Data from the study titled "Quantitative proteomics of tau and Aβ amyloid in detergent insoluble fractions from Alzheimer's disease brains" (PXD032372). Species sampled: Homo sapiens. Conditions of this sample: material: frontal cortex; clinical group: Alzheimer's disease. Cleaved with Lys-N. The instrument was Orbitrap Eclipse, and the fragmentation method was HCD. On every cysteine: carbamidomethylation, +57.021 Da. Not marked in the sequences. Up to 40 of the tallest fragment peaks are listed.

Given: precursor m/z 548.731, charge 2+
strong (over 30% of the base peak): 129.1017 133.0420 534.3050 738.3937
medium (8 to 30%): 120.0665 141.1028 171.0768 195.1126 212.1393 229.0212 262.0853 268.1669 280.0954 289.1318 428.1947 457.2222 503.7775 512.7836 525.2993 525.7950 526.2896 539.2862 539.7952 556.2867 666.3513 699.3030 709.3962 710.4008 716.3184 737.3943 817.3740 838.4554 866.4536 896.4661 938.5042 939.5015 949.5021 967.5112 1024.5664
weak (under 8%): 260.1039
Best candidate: KCPAVCTCT - high
Chemical formula: C42H73N13O15S3 | Bonds covered: 6 of 8 | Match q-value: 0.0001 | Measured neutral mass: 1095.447 Da | Stretches of unproven order: K1-C2, P3-A4
Peaks accounted for: y1 at 120.0665 | immonium C(cam) at 133.0420 | y2-H2O at 262.0853 | y2 at 280.0954 | b2 at 289.1318 | b4 at 457.2222 | b5 at 556.2867 | b6-NH3 at 699.3030 | b6 at 716.3184 | b7 at 817.3740